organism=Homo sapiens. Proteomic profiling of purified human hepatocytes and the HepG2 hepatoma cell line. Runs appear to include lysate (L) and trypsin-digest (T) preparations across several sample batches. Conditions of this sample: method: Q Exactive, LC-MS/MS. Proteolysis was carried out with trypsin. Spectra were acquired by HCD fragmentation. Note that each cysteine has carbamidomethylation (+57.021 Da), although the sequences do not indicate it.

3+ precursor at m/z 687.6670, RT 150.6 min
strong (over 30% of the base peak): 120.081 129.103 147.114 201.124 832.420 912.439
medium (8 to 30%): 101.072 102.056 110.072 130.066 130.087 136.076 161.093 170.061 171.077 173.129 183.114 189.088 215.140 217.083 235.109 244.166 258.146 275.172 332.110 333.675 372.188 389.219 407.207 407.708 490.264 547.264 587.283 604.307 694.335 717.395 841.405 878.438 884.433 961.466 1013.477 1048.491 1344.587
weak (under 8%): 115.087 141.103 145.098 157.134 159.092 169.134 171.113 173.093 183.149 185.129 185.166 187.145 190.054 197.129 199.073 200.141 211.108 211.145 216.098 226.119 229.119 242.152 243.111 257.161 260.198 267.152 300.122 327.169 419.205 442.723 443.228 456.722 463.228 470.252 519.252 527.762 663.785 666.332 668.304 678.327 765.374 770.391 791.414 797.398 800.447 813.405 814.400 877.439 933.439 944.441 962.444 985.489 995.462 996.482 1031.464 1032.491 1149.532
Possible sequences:
* DFRQFFATSEDLNTNQK, 0.99
PTMs: none
Calculated monoisotopic mass: 2059.9599 Da
Organism: Homo sapiens
Order not shown by the fragments: D1-R3
Annotated peaks: 147.114: y1 | 275.172: y2 | 389.219: y3 | 490.264: y4 | 604.307: y5 | 717.395: y6 | 832.420: y7 | 961.466: y8 | 1048.491: y9 | 1149.532: y10 | 419.205: b3 | 547.264: b4 | 694.335: b5 | 841.405: b6 | 912.439: b7 | 456.722: b7²⁺ | 1013.477: b8 | 1344.587: b11 | 129.103: y1-H2O | 130.087: y1-NH3 | 257.161: y2-H2O | 258.146: y2-NH3 | 372.188: y3-NH3 | 587.283: y5-NH3 | 814.400: y7-H2O | 407.708: y7-H2O²⁺ | 944.441: y8-NH3 | 1031.464: y9-NH3 | 663.785: b11-H2O²⁺ | 235.109: a2 | 813.405: a6 | 985.489: a8 | 145.098: int. AT-CO | 161.093: int. TS-CO | 171.077: int. TS-H2O | 173.093: int. AT | 189.088: int. TS | 199.073: int. SE-H2O | 201.124: int. DL-CO | 216.098: int. NT | 217.083: int. SE | 229.119: int. DL | 243.111: int. NQ | 332.110: int. SED | 443.228: int. LNTN | 101.072: imm. Q | 102.056: imm. E | 120.081: imm. F